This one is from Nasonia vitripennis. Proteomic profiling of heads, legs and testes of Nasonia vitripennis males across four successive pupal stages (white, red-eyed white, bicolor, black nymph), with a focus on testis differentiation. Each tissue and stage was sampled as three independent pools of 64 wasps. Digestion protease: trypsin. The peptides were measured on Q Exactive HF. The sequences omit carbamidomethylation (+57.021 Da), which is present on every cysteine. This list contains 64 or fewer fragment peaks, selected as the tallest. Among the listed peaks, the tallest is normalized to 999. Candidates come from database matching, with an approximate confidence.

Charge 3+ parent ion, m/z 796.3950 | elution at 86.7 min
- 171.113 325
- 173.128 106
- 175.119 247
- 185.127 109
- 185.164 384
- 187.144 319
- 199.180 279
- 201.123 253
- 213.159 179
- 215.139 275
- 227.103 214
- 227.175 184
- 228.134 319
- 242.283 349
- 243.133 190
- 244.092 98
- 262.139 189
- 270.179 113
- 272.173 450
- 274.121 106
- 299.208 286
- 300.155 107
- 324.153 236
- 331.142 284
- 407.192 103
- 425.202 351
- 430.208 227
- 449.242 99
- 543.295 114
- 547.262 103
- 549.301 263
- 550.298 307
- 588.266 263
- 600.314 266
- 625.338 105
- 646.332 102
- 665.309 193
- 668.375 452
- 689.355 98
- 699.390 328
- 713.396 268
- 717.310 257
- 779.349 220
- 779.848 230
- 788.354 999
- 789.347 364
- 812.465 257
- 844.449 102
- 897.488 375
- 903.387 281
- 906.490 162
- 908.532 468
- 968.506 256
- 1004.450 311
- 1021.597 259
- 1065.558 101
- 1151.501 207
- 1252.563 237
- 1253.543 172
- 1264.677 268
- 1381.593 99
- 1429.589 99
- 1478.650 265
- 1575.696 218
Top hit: IVGICLGVPPETFTWEYYDK [secure, 99%]
Modified residues: only the fixed ones | Error: +3.2 ppm | Backbone bonds with an ion: 14 of 19 | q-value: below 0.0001 | Organism: Nasonia vitripennis
Marked peaks:
y2+ +DK: 262.14
y3+ +Y: 425.20
y4+ +Y: 588.27
y5+ +E: 717.31
y6+ +W: 903.39
y8+ +FT: 1151.50
y9+ +T: 1252.56
y10+ +E: 1381.59
y11+ +P: 1478.65
y12+ +P: 1575.70
y12++: 788.35
b2+ +IV: 213.16
b3+ +G: 270.18
b5+ +IC: 543.30
b7+ +LG: 713.40
b8+ +V: 812.47
y3-H2O+: 407.19
y12-H2O++: 779.35
y12-NH3++: 779.85
a2+: 185.16
internal PPE: 324.15
internal GIC: 331.14
internal VGIC: 430.21